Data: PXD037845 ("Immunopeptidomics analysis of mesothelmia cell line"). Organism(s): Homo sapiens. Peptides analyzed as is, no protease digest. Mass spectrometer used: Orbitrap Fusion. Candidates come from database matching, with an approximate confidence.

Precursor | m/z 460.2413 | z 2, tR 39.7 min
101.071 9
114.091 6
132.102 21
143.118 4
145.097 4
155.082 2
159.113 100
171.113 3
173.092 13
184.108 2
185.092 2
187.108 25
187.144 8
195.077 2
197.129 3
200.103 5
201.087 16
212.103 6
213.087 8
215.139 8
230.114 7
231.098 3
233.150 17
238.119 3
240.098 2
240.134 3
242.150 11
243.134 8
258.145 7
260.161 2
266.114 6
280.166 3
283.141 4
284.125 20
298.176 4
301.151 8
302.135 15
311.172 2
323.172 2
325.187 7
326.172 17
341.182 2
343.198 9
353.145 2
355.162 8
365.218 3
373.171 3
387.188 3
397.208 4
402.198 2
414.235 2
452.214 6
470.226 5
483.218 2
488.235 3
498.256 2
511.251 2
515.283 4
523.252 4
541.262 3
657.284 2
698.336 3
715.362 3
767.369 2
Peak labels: 132.102 is y1 +I | 233.150 is y2 +T | 187.108 is b2 +SV | 258.145 is b3 +A | 387.188 is b4 +E | 488.235 is b5 +T | 114.091 is y1-H2O | 215.139 is y2-H2O | 343.198 is y3-H2O | 414.235 is y4-H2O | 515.283 is y5-H2O | 715.362 is y7-H2O | 240.134 is b3-H2O | 470.226 is b5-H2O | 541.262 is b6-H2O | 159.113 is a2 | 143.118 is VA-CO internal | 145.097 is TA-CO internal | 155.082 is TA-H2O internal | 171.113 is VA internal | 173.092 is TA internal | 200.103 is AQ internal | 201.087 is AE internal | 212.103 is QT-H2O internal | 213.087 is ET-H2O internal | 230.114 is QT internal | 231.098 is ET internal | 283.141 is TAQ-H2O internal | 284.125 is AET-H2O internal | 301.151 is TAQ internal | 302.135 is AET internal | 373.171 is AETA internal | 402.198 is TAQT internal | 101.071 is immonium Q
Candidates, best first:
#1 SVAETAQTI [99%]
Formula: C38H66N10O16
Monoisotopic mass: 918.4658 Da
Mass error: +2.4 ppm
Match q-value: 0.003
Protein match: Synapse-associated protein 1 (SYAP1, Q96A49)
Location: 75-83
Residues the ladder does not order: S1-V2, A6-Q7